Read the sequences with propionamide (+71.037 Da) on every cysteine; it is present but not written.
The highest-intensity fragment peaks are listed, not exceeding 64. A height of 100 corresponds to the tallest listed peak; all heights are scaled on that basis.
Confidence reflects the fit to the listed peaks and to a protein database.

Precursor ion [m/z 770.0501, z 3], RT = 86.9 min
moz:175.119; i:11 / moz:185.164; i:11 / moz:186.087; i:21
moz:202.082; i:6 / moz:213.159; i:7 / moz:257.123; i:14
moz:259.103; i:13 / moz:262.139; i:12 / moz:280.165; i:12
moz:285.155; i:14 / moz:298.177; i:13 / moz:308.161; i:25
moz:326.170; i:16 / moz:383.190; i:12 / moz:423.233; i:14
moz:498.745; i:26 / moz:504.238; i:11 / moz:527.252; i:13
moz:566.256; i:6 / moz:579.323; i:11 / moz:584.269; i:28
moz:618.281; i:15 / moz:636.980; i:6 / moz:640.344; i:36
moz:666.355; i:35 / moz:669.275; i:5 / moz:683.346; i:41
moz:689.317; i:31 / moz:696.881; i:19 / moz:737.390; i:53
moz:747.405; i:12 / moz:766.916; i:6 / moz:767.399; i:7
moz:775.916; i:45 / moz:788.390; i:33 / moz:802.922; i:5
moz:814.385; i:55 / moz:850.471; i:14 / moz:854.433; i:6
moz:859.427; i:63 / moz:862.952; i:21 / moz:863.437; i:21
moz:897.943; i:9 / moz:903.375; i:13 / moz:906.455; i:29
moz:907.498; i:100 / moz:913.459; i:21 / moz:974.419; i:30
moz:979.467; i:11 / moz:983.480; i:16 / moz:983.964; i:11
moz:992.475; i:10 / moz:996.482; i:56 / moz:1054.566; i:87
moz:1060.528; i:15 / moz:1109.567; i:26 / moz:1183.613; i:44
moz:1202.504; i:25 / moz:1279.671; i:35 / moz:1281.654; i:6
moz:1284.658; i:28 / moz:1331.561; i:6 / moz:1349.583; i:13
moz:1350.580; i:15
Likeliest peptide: [-17.0265]-QTIGNSCGTIGLIHAVANNQDK
Confidence: 99%
Error: +0.3 ppm
Explained intensity: 44%
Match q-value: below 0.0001
Taxon: Homo sapiens
Measured neutral mass: 2307.128 Da
Annotated peaks:
  262.139 y2
  504.238 y4
  618.281 y5
  689.317 y6
  788.390 y7
  859.427 y8
  996.482 y9
  498.745 y9^2+
  1109.567 y10
  1279.671 y12
  640.344 y12^2+
  696.881 y13^2+
  747.405 y14^2+
  775.916 y15^2+
  906.455 y17^2+
  326.170 b3
  383.190 b4
  584.269 b6
  766.916 y15-18^2+
  767.399 y15-17^2+
  854.433 y16-17^2+
  897.943 y17-17^2+
  983.480 y19-17^2+
  308.161 b3-18
  566.256 b6-18
  298.177 a3
  202.082 internal NS
  259.103 internal GNS
  285.155 internal IGN
Apparently also in the isolation window: ANATEFGLASGVFTR (2+), giving y1 175.119, b2 186.087, b3 257.123, y3 423.233, y5 579.323, y6 666.355, y7 737.390, y8 850.471, y9 907.498, y10 1054.566, y11 1183.613, y12 1284.658

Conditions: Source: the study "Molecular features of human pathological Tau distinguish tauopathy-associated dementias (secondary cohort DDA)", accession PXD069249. The sample was obtained from Homo sapiens. Experimental condition: material: brain tissue, Brodmann area 39; extract: sarkosyl-insoluble fraction; clinical group: progressive supranuclear palsy. Digested with trypsin. Measured on Q Exactive HF (HCD).